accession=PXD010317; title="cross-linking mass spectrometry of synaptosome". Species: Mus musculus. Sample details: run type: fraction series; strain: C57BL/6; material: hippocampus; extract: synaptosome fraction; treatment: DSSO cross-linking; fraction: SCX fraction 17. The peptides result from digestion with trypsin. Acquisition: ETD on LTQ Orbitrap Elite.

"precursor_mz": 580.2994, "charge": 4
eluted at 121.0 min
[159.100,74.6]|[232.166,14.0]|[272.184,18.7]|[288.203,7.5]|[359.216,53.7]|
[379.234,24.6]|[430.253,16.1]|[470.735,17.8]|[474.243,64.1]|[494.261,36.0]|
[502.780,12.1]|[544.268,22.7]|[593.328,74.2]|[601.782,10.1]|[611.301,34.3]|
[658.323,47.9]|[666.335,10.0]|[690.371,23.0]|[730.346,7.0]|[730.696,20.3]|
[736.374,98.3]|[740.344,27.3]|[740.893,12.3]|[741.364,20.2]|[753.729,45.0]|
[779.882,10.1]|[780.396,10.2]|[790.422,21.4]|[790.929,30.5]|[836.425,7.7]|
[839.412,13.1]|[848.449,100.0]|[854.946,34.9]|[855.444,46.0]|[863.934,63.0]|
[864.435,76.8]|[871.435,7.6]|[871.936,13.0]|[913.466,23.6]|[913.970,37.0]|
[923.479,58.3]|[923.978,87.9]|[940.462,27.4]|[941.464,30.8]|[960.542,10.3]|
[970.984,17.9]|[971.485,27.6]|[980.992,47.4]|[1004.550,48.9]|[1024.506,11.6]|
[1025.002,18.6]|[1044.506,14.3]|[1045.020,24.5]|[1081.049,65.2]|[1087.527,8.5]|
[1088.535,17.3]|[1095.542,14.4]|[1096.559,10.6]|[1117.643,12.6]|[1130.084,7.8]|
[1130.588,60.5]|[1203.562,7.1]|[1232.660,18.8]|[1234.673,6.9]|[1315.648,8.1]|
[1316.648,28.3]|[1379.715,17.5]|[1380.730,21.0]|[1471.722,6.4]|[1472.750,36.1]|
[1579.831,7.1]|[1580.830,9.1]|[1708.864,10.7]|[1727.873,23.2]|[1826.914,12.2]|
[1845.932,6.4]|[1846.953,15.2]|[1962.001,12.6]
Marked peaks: {"288.203": "y2", "159.100": "z1", "272.184": "z2", "359.216": "z3", "474.243": "z4", "611.301": "z5", "740.344": "z6", "839.412": "z7", "940.462": "z8", "470.735": "z8++", "1087.527": "z9", "544.268": "z9++", "601.782": "z10++", "1315.648": "z11", "658.323": "z11++", "736.374": "z12++", "779.882": "z13++", "863.934": "z15++", "913.466": "z16++", "970.984": "z17++", "1044.506": "z18++", "232.166": "c2", "379.234": "c3", "494.261": "c4", "593.328": "c5", "848.449": "c8", "1004.550": "c9", "502.780": "c9++", "1117.643": "c10", "1232.660": "c11", "690.371": "c12++", "740.893": "c13++", "1579.831": "c14", "790.422": "c14++", "854.946": "c15++", "1845.932": "c16", "923.479": "c16++", "980.992": "c17++", "1024.506": "c18++", "1081.049": "c19++", "941.464": "z8+H", "1088.535": "z9+H", "1203.562": "z10+H", "1316.648": "z11+H", "1472.750": "z12+H", "1727.873": "z15+H", "790.929": "c14++ isotope", "855.444": "c15++ isotope", "864.435": "z15++ isotope", "913.970": "z16++ isotope", "923.978": "c16++ isotope", "971.485": "z17++ isotope", "1025.002": "c18++ isotope", "1580.830": "c14 isotope"}
Interpretation: ITFDVAPSRLDFTVEHDSLR
Est. probability: 99%
Formula: C103H160N28O33
Error: -0.8 ppm
Explained intensity: 82%
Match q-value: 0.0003
Protein match: BOS complex subunit NOMO1 (Nomo1, Q6GQT9)
Location: 292-311
Neutral mass: 2317.168 Da
Order taken from the database: I1-T2, A6-P7